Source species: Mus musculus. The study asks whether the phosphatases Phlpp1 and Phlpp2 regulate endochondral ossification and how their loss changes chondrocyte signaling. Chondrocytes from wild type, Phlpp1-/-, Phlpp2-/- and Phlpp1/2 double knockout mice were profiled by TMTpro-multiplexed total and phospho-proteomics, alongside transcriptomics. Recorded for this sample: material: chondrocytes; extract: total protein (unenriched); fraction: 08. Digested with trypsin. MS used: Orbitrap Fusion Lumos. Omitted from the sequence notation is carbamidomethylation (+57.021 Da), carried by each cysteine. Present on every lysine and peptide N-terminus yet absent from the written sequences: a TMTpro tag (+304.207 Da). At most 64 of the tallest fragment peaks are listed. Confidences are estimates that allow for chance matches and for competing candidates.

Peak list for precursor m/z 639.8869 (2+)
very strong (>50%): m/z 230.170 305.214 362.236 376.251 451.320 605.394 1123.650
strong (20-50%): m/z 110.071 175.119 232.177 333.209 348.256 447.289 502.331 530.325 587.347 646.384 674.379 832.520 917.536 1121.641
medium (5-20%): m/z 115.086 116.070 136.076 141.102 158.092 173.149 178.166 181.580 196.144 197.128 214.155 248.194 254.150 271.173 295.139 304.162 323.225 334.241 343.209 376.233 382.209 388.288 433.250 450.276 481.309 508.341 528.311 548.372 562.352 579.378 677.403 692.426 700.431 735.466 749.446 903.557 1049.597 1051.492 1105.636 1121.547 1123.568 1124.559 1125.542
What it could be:
1) GPAGSPGK [99%]
Elemental formula: C44[13C]14H97N11[15N]4O16
Calculated mass: 1277.7589 Da
Precursor mass error: +0.3 ppm
Intensity explained: 38%
Bond coverage: 6 of 7
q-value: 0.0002
Species: Mus musculus
Measured neutral mass: 1277.759 Da
Peaks accounted for: 451.320 y1; 508.341 y2; 605.394 y3; 692.426 y4; 749.446 y5; 917.536 y7; 362.236 b1; 530.325 b3; 587.347 b4; 674.379 b5; 334.241 a1; 502.331 a3; 646.384 a5; 305.214 whole tag